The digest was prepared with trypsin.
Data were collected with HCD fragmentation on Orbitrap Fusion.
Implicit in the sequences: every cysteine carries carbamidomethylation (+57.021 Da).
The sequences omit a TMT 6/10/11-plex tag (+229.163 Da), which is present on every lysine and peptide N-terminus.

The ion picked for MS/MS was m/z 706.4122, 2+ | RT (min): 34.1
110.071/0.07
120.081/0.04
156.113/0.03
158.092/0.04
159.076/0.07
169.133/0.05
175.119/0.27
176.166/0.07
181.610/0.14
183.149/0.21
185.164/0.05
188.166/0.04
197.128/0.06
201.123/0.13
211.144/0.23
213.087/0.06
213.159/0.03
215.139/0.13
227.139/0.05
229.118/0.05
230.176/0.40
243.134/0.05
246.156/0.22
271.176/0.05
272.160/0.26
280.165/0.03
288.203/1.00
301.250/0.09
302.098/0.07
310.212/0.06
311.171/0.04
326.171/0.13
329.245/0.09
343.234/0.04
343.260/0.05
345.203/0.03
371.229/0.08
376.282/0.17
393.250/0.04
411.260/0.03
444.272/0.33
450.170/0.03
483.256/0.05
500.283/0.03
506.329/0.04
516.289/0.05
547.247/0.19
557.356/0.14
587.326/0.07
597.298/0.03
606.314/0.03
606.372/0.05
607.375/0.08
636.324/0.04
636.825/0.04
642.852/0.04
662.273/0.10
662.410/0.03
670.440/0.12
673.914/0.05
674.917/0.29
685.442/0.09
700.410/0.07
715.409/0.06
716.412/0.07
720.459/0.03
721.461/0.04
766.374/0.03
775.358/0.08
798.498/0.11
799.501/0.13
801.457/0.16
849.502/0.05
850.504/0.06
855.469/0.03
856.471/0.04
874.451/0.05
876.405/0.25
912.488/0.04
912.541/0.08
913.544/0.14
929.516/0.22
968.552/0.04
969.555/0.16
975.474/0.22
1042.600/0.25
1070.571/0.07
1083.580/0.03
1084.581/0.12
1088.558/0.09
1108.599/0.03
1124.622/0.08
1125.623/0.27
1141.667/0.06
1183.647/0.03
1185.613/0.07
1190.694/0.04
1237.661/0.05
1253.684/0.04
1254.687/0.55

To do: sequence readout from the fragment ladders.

The precursor at m/z 706.4122 with charge 2+ has a neutral mass of 1410.810 Da.

From a start of water plus a proton (19.018), the y ions read from the C-terminal end:
y1 175.119: +156.101 = R
y2 288.203: +113.084 = L/I
y4 500.283: +212.080 = a gap that fits D + P (order open)
y(n) 855.469: +355.186 = a gap of unknown composition
y(n) 968.552: +113.083 = L/I
y(n) 1083.580: +115.028 = D
End of the y ladder to MH+: 328.24 = V with the terminal +229.16

Reading the b ions from the N-terminus, with a proton (1.007) as the start:
b1 329.245: +328.238 = V with the terminal +229.16
b2 444.272: +115.027 = D
b3 557.356: +113.084 = L/I
b4 670.440: +113.084 = L/I
b5 798.498: +128.058 = Q
b6 912.541: +114.043 = N
b8 1124.622: +212.081 = a gap that fits D + P (order open)
MH+ minus water minus the last b ion: 269.18 = a gap that fits L/I + R (order open)

Partial sequence: VDLLQN{212.081}LR. L = Leu or Ile.

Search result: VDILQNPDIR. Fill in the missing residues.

Gap 212.081 -> PD (212.080)
Peptide mass: 1410.803 Da (calculated).

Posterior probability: 0.99
Ion assignments:
288.20 → y2
444.27 → b2
175.12 → y1
557.36 → b3
326.17 → internal-PDI
670.44 → b4
798.50 → b5
301.25 → a1
329.25 → b1
1124.62 → b8
912.54 → b6
271.18 → y2-NH3
483.26 → y4-NH3
158.09 → y1-NH3
968.55 → y8
500.28 → y4
1083.58 → y9
855.47 → y7
597.30 → y5-NH3